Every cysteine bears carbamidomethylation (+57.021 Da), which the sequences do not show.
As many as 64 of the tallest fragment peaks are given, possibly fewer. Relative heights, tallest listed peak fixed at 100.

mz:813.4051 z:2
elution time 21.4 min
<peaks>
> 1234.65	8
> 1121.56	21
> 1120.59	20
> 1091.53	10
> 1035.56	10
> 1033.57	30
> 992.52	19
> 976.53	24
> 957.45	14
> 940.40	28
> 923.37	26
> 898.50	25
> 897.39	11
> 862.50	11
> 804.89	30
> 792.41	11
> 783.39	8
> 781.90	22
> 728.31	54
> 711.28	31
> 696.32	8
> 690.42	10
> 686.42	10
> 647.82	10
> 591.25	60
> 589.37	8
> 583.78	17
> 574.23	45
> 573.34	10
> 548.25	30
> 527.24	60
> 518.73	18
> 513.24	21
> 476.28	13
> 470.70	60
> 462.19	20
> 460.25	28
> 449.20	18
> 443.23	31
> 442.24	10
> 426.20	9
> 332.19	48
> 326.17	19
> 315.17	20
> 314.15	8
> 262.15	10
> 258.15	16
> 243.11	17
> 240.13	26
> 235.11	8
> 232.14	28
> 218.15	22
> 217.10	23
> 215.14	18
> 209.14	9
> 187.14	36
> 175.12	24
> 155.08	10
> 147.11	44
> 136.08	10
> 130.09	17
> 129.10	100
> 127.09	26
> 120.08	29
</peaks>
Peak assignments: 147.11 is y1 | 218.15 is y2 | 332.19 is y3 | 460.25 is y4 | 573.34 is y5 | 686.42 is y6 | 898.50 is y8 | 1035.56 is y9 | 591.25 is b4 | 728.31 is b5 | 940.40 is b7 | 470.70 is b7++ | 527.24 is b8++ | 583.78 is b9++ | 647.82 is b10++ | 129.10 is y1-H2O | 130.09 is y1-NH3 | 315.17 is y3-NH3 | 442.24 is y4-H2O | 443.23 is y4-NH3 | 574.23 is b4-NH3 | 711.28 is b5-NH3 | 923.37 is b7-NH3 | 462.19 is b7-NH3++ | 518.73 is b8-NH3++ | 696.32 is b11-NH3++ | 804.89 is p-NH3++ | 243.11 is int(QN) | 314.15 is int(QNA) | 326.17 is int(PDL) | 120.08 is imm(F)
Rank 1: [Carbamyl]-FREDHPDLIQNAK (confidence 99%)
Mods: carbamylation on the N-terminus | Monoisotopic mass: 1624.7958 Da | Intensity explained: 62% | Taxon: Homo sapiens

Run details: In terms of species, the sample is from Homo sapiens. Conditions of this sample: material: lung tissue; clinical group: lung squamous cell carcinoma tumor; method: label-free LC-MS/MS, Q Exactive, basic reversed-phase fractionation; fraction: bRPLC fraction 06. The enzyme used for digestion was trypsin. Peptides were fragmented with HCD.